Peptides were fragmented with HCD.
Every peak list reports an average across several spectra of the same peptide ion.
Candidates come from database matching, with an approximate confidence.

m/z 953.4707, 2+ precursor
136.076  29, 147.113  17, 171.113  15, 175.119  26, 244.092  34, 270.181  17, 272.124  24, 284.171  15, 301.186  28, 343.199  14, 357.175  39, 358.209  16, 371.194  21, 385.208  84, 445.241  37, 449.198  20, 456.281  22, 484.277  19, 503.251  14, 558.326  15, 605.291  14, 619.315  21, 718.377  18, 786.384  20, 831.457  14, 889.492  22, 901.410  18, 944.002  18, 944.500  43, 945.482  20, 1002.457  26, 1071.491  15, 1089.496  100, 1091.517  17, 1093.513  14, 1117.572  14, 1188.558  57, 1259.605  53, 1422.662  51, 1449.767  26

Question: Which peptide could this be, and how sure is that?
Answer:
1) LGVDVYAVSTDTHF(+15.99)THK - very high

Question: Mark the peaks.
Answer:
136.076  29 Imm-Y, 147.113  17 y1, 171.113  15 b2, 175.119  26 unknown, 244.092  34 unknown, 270.181  17 b3, 272.124  24 GVD internal, 284.171  15 y2, 301.186  28 unknown, 343.199  14 unknown, 357.175  39 unknown, 358.209  16 unknown, 371.194  21 GVDV internal, 385.208  84 b4, 445.241  37 unknown, 449.198  20 DVYA internal, 456.281  22 a5, 484.277  19 b5, 503.251  14 unknown, 558.326  15 unknown, 605.291  14 unknown, 619.315  21 unknown, 718.377  18 b7, 786.384  20 y6, 831.457  14 unknown, 889.492  22 unknown, 901.410  18 y7, 944.002  18 unknown, 944.500  43 unknown, 945.482  20 unknown, 1002.457  26 y8, 1071.491  15 y9-H2O, 1089.496  100 y9, 1091.517  17 unknown, 1093.513  14 unknown, 1117.572  14 unknown, 1188.558  57 y10, 1259.605  53 y11, 1422.662  51 y12, 1449.767  26 unknown

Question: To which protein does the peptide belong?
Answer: Alkyl hydroperoxide reductase C (ahpC, P0AE08), residues 64 to 80.

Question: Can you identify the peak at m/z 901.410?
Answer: The ion y7 gives the peak at m/z 901.410; it corresponds to the last 7 residues (DTHFTHK), charge 1+.

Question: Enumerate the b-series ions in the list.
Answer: b2, b3, b4, b5 and b7.

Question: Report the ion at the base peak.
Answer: m/z 1089.496 is due to y9, that is, the last 9 residues (STDTHFTHK), charge 1+.